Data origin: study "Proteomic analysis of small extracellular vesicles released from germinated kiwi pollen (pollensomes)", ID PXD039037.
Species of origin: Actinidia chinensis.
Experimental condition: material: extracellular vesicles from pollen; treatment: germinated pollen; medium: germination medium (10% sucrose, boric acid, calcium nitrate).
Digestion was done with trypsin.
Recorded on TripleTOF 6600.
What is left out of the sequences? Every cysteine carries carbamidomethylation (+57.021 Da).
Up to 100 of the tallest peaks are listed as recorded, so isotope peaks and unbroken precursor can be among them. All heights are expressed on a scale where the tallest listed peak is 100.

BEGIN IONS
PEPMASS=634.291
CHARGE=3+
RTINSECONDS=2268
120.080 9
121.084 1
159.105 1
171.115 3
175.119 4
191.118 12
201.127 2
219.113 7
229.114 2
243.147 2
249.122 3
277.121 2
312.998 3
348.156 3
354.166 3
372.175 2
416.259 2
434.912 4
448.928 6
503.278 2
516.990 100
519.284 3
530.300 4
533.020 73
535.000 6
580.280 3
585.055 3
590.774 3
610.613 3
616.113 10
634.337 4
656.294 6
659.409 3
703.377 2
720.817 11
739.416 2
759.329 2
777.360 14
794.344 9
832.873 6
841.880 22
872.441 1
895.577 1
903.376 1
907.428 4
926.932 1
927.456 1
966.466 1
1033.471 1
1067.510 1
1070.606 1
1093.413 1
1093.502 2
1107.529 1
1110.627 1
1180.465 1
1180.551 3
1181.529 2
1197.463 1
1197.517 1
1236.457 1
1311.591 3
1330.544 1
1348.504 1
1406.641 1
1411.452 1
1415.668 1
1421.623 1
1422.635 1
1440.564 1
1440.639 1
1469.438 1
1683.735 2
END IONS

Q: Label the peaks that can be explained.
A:
841.880 y13++
777.360 y12++
191.118 a2+
720.817 y11++
794.344 y6+
120.080 F immonium
219.113 b2+
656.294 y10++
832.873 y13-H2O++
175.119 y1+
907.428 y7+
348.156 b3+
1311.591 y10+
354.166 int ELE-H2O
519.284 y4+
590.774 y9++
610.613 y14+++
1180.551 y9+
372.175 int ELE
1093.502 y8+
121.084 F immonium isotope
1107.529 b9+
1440.639 y11+

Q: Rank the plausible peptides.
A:
  AFELEMSWICDESKR, probability 0.99